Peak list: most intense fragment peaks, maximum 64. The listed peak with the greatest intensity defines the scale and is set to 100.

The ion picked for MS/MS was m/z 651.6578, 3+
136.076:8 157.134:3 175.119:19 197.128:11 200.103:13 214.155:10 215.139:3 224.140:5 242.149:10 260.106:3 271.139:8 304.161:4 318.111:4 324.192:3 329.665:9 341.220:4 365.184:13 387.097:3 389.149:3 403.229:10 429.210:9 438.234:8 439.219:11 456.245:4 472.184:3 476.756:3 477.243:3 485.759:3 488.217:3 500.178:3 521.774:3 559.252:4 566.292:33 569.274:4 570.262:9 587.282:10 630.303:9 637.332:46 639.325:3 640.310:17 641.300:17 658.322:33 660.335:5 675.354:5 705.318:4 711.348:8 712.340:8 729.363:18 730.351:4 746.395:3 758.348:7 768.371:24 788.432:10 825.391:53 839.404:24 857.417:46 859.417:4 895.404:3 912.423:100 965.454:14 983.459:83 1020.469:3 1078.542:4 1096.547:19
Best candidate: QLVDMAAQIASGMAYVER
Confidence: very strong
Matched intensity: 85%; Cleavages seen: 16 of 17; Measured neutral mass: 1951.952 Da
Peak annotations:
y1 +R	175.119
y2 +E	304.161
y3 +V	403.229
y4 +Y	566.292
y5 +A	637.332
y6 +M	768.371
y7 +G	825.391
y8 +S	912.423
y9 +A	983.459
y10 +I	1096.547
b2 +QL	242.149
b3 +V	341.220
b4 +D	456.245
b5 +M	587.282
b6 +A	658.322
b7 +A	729.363
b8 +Q	857.417
y8-NH3	895.404
y9-H2O	965.454
y10-H2O	1078.542
y12-H2O(2+)	639.325
b2-H2O	224.140
b3-NH3	324.192
b4-H2O	438.234
b4-NH3	439.219
b5-H2O	569.274
b5-NH3	570.262
b6-H2O	640.310
b6-NH3	641.300
b7-H2O	711.348
b7-NH3	712.340
b8-H2O	839.404
a2	214.155
AQ internal	200.103
GMA internal	260.106
AAQ internal	271.139
DMA internal	318.111
DMAA internal	389.149
imm(Y)	136.076

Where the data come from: The sample was prepared from Homo sapiens. The method of fragmentation was HCD.